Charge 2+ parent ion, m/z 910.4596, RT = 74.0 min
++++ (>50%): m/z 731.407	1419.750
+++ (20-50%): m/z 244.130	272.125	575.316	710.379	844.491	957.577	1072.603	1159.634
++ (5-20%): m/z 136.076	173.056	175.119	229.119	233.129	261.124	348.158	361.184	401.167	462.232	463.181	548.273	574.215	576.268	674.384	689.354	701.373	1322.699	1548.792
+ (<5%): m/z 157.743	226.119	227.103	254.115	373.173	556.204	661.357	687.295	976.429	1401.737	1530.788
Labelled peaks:
m/z 175.119: y1
m/z 361.184: y3
m/z 462.232: y4
m/z 575.316: y5
m/z 674.384: y6
m/z 731.407: y7
m/z 844.491: y8
m/z 957.577: y9
m/z 1072.603: y10
m/z 1159.634: y11
m/z 1322.699: y12
m/z 1419.750: y13
m/z 710.379: y13^2
m/z 1548.792: y14
m/z 173.056: b2
m/z 272.125: b3
m/z 401.167: b4
m/z 976.429: b9
m/z 1401.737: y13-H2O
m/z 701.373: y13-H2O^2
m/z 1530.788: y14-H2O
m/z 254.115: b3-H2O
m/z 244.130: a3
m/z 373.173: a4
m/z 227.103: EP internal
m/z 229.119: VE internal
m/z 233.129: PY-CO internal
m/z 261.124: PY internal
m/z 348.158: PYS internal
m/z 463.181: PYSD internal
m/z 576.268: PYSDL internal
m/z 689.354: PYSDLL internal
m/z 136.076: imm(Y)
Possible sequences:
* DGVEPYSDLLGVLTGER (very strong, 99%)
Precursor mass error: +2.6 ppm
Matched intensity: 95%
Bonds covered: 14 of 16
Source protein: Enteropeptidase (tmprss15, A0AB32TAA8)
Precursor neutral mass: 1818.905 Da
Residues the ladder does not order: D1-G2, G15-E16

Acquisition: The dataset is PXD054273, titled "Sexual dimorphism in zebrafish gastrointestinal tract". Source species: Danio rerio. Conditions of this sample: material: gastrointestinal tract. Proteins were subjected to digestion with trypsin. Fragmentation was carried out by HCD, with Q Exactive HF as the instrument.